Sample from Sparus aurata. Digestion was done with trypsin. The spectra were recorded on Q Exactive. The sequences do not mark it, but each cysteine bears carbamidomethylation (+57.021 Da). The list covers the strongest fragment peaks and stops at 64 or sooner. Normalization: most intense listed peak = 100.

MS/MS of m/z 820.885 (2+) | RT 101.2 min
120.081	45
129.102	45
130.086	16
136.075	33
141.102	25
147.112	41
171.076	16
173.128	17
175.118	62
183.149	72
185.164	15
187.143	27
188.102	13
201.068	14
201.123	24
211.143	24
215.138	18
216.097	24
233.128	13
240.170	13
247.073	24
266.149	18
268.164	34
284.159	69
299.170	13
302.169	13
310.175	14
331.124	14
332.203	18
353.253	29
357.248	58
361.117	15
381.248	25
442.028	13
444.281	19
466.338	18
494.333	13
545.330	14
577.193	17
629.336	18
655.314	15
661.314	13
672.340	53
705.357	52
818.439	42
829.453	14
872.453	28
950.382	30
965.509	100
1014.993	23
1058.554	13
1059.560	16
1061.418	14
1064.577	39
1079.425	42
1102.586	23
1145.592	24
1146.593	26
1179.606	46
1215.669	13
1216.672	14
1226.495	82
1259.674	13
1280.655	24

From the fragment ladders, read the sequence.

With a charge of 2+, the precursor at m/z 820.885 amounts to 1639.755 Da as a neutral molecule.

y ladder, read from the C-terminal end, beginning with water plus a proton (19.018):
y1 147.112: +128.094 = K
y3 357.248: +210.136 = maybe L/I + P; order not shown
y4 444.281: +87.033 = S
y5 545.330: +101.049 = T
y6 705.357: +160.027 = C(+57.02)
y7 818.439: +113.082 = L/I
y8 965.509: +147.070 = F
y9 1064.577: +99.068 = V
y10 1179.606: +115.029 = D
y11 1280.655: +101.049 = T
MH+ - last y ion: 360.11 = a gap, left open

b ions in order from the N-terminus, measured from a proton (1.007):
b2 247.073: +246.066 = maybe D + M; order not shown
b3 361.117: +114.044 = N
b5 577.193: +216.076 = maybe D + T, or E + S; order not shown

What the steps support is [246.066 Da]NTDVFLCTS[210.136 Da]K; they leave the rest open. Mass does not tell L from I, so L stands for either.

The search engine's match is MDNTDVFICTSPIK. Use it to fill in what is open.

246.066: MD, 246.067 by calculation
210.136: PI, 210.137 by calculation
The whole peptide comes to 1639.759 Da, against 1639.755 measured.

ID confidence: almost certain, 99%
Peak assignments: 120.081 = imm. F, 129.102 = y1-18, 130.086 = y1-17, 147.112 = y1, 247.073 = b2, 331.124 = int(DNT), 357.248 = y3, 361.117 = b3, 444.281 = y4, 545.330 = y5, 577.193 = b5, 705.357 = y6, 818.439 = y7, 965.509 = y8, 1064.577 = y9, 1079.425 = b9-17, 1179.606 = y10, 1280.655 = y11